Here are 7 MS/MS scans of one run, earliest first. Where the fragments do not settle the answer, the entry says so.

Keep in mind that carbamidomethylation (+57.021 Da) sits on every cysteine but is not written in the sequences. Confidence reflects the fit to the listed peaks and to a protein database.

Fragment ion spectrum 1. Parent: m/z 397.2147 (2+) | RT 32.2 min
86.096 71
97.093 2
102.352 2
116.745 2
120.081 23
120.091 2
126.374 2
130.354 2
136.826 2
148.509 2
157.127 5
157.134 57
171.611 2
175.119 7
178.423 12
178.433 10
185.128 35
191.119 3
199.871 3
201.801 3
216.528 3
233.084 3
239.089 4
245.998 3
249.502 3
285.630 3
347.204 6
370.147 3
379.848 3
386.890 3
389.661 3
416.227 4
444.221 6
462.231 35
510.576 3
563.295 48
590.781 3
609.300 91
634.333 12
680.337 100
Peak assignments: 175.119 y1 | 347.204 y3 | 462.231 y4 | 609.300 y5 | 680.337 y6 | 185.128 b2 | 444.221 y4-H2O | 157.134 a2 | 86.096 imm(L/I) | 120.081 imm(F)
Sequence: IAFS[+27.9949]ATR, probability 90%
Elemental formula: C35H56N10O11
Intensity explained: 73%
Protein: Complement C1q subcomponent subunit B (C1QB, P02746)
Location: 122-128
Precursor neutral mass: 792.415 Da

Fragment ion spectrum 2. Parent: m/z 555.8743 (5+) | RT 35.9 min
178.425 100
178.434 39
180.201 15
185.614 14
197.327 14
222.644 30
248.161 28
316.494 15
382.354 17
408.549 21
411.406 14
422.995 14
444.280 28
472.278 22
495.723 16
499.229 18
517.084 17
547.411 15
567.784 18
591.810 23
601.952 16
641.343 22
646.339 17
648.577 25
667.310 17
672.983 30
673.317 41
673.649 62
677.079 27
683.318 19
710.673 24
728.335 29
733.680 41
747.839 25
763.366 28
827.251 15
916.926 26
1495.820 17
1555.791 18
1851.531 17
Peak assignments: 248.161 y2 | 444.280 y4 | 222.644 y4++ | 646.339 y6 | 591.810 y11++ | 641.343 y12++ | 567.784 b9++ | 683.318 b11++ | 747.839 b12++ | 672.983 b17+++ | 710.673 b18+++ | 673.317 b17+++ 13C | 673.649 b17+++ 13C2
Sequence: ADYEKHKVYACEVTHQGLS[+27.9949]SPVTK, probability 20%; ADYEKHKVYACEVTHQGLSS[+27.9949]PVTK, probability 20%
Too few site-determining ions to place the modification firmly.
Precursor neutral mass: 2774.335 Da

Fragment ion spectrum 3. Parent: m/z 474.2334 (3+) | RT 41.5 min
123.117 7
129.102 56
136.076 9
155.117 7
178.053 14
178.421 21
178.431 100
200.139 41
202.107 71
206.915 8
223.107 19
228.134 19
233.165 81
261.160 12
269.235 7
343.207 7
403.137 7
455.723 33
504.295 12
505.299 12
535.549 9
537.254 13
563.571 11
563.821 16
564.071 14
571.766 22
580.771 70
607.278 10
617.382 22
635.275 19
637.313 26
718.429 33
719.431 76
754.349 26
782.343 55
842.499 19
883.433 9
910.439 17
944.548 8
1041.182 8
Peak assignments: 635.275 y6 | 782.343 y7 | 910.439 y8 | 455.723 y8++ | 537.254 y9++ | 580.771 y10++ | 637.313 y11++ | 261.160 b2 | 883.433 b7-H2O | 571.766 b10-NH3++ | 233.165 a2 | 136.076 imm(Y)
Sequence: FLSYKFS[+27.9949]NSGSR, probability 55%; FLSYKFSNSGS[+27.9949]R, probability 15%; FLSYKFSNS[+27.9949]GSR, probability 15%
Too few site-determining ions to place the modification firmly.
Protein: Phospholipase A2, membrane associated (PLA2G2A, P14555)
Location: 83-94
Precursor neutral mass: 1419.678 Da

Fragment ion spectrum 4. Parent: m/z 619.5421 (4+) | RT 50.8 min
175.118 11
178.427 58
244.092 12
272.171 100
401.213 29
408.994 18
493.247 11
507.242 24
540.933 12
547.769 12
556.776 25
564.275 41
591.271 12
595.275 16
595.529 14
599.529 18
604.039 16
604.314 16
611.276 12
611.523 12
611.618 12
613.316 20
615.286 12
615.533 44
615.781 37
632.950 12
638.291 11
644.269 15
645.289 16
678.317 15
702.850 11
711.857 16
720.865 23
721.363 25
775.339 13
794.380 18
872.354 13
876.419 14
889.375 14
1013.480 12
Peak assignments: no ion series assigned
Sequence: no confident match
Precursor neutral mass: 2474.139 Da

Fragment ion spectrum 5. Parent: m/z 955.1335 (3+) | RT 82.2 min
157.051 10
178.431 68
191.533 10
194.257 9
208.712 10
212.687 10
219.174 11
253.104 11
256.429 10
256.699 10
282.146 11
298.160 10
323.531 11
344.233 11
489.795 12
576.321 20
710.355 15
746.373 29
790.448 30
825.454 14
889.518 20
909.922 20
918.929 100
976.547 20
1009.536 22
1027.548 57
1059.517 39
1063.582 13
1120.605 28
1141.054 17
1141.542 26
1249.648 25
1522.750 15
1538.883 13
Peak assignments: 576.321 y5 | 790.448 y7 | 889.518 y8 | 976.547 y9 | 1063.582 y10 | 1120.605 y11 | 1249.648 y12 | 1522.750 y15 | 918.929 y18++ | 1059.517 y21++ | 1141.054 y22++ | 746.373 b7 | 1027.548 b10 | 909.922 y18-H2O++ | 282.146 b3-H2O | 1009.536 b10-H2O
Sequence: TTPPSVYPLAPGCGDTT[+27.9949]GSSVTLGCLVK, probability 40%
Precursor neutral mass: 2862.379 Da

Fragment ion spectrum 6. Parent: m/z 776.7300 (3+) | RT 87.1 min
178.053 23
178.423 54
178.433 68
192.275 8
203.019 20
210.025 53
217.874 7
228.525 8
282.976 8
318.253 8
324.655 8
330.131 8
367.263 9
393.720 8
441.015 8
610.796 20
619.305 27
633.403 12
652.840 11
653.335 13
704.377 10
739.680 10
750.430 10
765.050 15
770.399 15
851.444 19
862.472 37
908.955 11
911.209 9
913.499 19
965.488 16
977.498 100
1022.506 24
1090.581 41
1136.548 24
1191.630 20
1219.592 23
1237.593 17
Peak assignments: no ion series assigned
Sequence: unassigned
Precursor neutral mass: 2327.168 Da

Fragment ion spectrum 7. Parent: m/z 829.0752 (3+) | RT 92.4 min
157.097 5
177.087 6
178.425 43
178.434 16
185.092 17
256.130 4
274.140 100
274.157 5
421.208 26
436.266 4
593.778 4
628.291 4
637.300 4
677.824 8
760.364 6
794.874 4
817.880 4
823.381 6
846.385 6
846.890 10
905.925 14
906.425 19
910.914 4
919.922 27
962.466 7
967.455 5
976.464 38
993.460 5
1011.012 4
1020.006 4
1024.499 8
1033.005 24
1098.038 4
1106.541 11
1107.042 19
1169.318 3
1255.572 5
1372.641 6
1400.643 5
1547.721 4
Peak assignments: 177.087 y2 | 274.140 y3 | 421.208 y4 | 436.266 b4 | 593.778 b11++ | 637.300 b12++ | 1372.641 b13 | 760.364 b14++ | 817.880 b15++ | 846.385 b16++ | 919.922 b17++ | 976.464 b18++ | 1033.005 b19++ | 1106.541 b20++ | 256.130 y3-H2O | 1255.572 b12-H2O | 628.291 b12-H2O++ | 677.824 b13-H2O++ | 910.914 b17-H2O++ | 967.455 b18-H2O++ | 1024.499 b19-NH3++ | 157.097 int PS-CO | 185.092 int PS | 846.890 b16++ 13C | 1107.042 b20++ 13C
Sequence: KGHIYQGSEADSVFS[+27.9949]GFLIFPSA, probability 85%
Elemental formula: C115H165N27O35
Intensity explained: 71%
Protein: Complement C1q subcomponent subunit A (C1QA, P02745)
Location: 223-245
Precursor neutral mass: 2484.204 Da

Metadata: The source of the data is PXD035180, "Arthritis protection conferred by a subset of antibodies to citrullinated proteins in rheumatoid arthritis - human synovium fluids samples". The sample material stems from Homo sapiens. Sample conditions: material: synovial fluid, immunoprecipitated; clinical group: rheumatoid arthritis. The protease used was trypsin. Acquisition: HCD on Orbitrap Fusion Lumos.